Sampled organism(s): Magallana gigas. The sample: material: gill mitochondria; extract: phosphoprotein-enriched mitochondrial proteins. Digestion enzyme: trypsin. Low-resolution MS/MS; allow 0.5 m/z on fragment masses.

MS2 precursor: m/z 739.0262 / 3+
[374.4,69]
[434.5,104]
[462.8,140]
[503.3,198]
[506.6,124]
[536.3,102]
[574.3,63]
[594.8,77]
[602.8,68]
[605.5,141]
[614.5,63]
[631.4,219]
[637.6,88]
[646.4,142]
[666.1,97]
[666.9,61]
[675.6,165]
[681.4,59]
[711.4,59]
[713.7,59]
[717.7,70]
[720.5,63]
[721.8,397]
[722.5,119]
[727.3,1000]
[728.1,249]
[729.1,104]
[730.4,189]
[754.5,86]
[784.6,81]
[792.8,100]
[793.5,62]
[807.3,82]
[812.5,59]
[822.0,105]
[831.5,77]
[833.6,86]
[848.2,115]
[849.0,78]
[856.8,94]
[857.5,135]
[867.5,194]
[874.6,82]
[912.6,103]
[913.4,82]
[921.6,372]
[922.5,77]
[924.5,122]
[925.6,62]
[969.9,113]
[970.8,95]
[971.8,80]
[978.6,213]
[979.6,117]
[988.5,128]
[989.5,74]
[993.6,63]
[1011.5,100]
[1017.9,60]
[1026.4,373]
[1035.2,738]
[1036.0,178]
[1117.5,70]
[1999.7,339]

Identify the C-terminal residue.
It is lysine (K).

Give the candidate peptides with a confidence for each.
- HTVVVSMLGSSENENGAENIK (very high)

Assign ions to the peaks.
y3 at 374.4, b8^2 at 434.5, b9^2 at 462.8, y4 at 503.3, b10^2 at 506.6, b5 at 536.3, y5 at 574.3, y11^2 at 602.8, b12-H2O^2 or b6-H2O at 605.5, b12^2 at 614.5, y6 at 631.4, y12-H2O^2 at 637.6, y12^2 at 646.4, b7 at 754.5, b15^2 at 792.8, b16-H2O^2 at 812.5, y16-H2O^2 at 831.5, b17^2 at 856.8, b8 at 867.5, y8 at 874.6, b18-H2O^2 at 912.6, b18^2 at 921.6, b9 at 924.5, b9 13C at 925.6, b19^2 at 978.6, y9 at 988.5, y9 13C at 989.5, b10-H2O at 993.6, b10 at 1011.5, b20-H2O^2 or b20-NH3^2 at 1026.4, b20^2 at 1035.2, y10 at 1117.5

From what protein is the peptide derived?
Uncharacterized protein (CGI_10014414, K1QTA6), residues 43 to 63 (not unique: other genes encoding it, 1).

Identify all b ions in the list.
b5, b7, b8, b9, b10, b12, b15, b17, b18, b19 and b20.

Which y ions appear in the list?
y3, y4, y5, y6, y8, y9, y10, y11 and y12.